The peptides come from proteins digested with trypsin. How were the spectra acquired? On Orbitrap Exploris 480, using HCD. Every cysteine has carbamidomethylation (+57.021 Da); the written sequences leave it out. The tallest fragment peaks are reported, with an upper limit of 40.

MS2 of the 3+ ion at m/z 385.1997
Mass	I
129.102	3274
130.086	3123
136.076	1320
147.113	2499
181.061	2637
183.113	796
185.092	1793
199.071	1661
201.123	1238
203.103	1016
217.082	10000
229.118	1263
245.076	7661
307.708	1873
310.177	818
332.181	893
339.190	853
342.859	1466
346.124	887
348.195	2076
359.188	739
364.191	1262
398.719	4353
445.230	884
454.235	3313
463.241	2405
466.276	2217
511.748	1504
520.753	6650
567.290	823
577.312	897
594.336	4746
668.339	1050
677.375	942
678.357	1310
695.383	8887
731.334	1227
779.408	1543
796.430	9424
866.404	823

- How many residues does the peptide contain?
  The peptide is 9 residues long.

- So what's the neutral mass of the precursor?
  1152.577 Da, from (m/z − 1.00728) × 3.

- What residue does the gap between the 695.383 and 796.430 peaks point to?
  It works out to 101.047, which fits threonine (T) (residue mass 101.048).

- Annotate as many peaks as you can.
  147.113,y1
310.177,y2
466.276,y3
594.336,y4
695.383,y5
348.195,y5^2+
796.430,y6
398.719,y6^2+
463.241,y7^2+
520.753,y8^2+
229.118,b2
129.102,y1-H2O
130.086,y1-NH3
577.312,y4-NH3
677.375,y5-H2O
678.357,y5-NH3
339.190,y5-H2O^2+
779.408,y6-NH3
454.235,y7-H2O^2+
511.748,y8-H2O^2+
201.123,a2
185.092,TT-H2O internal
203.103,TT internal
217.082,DE-CO internal
245.076,DE internal
346.124,DET internal
136.076,imm(Y)

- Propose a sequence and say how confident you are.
  IDETTQRYK
Probability: 0.99